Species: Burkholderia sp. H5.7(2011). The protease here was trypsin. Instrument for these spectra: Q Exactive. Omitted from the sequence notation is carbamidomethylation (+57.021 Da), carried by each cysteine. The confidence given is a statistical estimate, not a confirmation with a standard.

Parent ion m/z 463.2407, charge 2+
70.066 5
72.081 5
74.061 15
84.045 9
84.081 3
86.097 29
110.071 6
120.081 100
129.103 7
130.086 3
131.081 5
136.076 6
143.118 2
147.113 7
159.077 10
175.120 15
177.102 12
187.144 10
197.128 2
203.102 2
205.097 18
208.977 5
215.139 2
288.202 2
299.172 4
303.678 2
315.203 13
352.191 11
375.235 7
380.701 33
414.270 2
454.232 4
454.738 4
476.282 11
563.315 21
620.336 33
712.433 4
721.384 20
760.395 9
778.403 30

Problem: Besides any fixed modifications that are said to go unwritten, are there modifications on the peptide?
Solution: No, none to report.

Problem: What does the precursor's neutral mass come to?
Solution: 924.467 Da, where the mass equals 2 times (m/z − 1.00728).

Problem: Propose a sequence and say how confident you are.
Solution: FGTGSTSIR
Conf.: near certain, 99%
Next best: none

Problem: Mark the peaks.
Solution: y1 at 175.120 | y2 at 288.202 | y3 at 375.235 | y4 at 476.282 | y5 at 563.315 | y6 at 620.336 | y7 at 721.384 | y8 at 778.403 | b2 at 205.097 | y7-H2O++ at 352.191 | y8-H2O at 760.395 | y8-H2O++ at 380.701 | a2 at 177.102 | prec-H2O++ at 454.232 | internal-GT-CO at 131.081 | internal-GT at 159.077 | imm. T at 74.061 | imm. L/I at 86.097 | imm. F at 120.081 | prec-H2O++ M+1 at 454.738

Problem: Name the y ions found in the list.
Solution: y1, y2, y3, y4, y5, y6, y7 and y8.

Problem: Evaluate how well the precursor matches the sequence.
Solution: The calculated value is m/z 463.2405, and the resulting error is +0.4 ppm.

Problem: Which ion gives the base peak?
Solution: The peak at m/z 120.081 is the ion imm. F, which here means the immonium ion of phenylalanine.